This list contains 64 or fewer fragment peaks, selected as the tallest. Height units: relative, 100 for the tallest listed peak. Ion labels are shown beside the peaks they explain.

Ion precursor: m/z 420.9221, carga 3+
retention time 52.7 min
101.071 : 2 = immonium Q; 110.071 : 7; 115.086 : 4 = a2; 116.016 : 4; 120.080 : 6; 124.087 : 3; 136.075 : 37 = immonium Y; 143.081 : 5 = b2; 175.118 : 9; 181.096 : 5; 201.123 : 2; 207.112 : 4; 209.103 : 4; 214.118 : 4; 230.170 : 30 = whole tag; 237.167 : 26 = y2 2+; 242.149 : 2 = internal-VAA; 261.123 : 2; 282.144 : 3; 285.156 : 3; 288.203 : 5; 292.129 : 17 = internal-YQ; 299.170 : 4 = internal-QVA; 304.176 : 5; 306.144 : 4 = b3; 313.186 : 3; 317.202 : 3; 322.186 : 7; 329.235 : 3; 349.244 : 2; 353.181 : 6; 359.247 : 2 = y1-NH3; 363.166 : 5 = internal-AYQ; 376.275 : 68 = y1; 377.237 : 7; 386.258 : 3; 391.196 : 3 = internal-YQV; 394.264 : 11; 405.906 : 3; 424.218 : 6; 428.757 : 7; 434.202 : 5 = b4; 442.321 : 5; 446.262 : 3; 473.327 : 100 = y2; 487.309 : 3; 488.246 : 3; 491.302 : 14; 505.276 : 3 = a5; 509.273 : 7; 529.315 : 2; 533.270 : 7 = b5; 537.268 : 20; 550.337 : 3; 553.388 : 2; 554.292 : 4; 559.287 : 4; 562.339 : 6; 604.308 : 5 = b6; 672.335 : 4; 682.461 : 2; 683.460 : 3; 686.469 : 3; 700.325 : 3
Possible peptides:
- AAYQVAALPK[+229.1629] | 99%
Molecular formula: C56[13C]4H98N13[15N]O15; Precursor mass error: +0.3 ppm; Protein: 2-iminobutanoate/2-iminopropanoate deaminase (A0ABI7YKF6); Species: Felis catus; Residues whose order the peaks leave open: A7-L8

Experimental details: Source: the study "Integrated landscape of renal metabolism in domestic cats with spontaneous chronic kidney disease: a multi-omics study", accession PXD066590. The sample under study is from Felis catus. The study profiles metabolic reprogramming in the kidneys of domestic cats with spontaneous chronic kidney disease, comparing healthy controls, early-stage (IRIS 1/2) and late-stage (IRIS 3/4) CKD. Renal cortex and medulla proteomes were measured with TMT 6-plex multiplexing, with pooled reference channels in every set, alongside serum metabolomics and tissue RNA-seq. Experimental condition: material: kidney cortex. The peptides result from digestion with trypsin. Instrument = Orbitrap Fusion Lumos.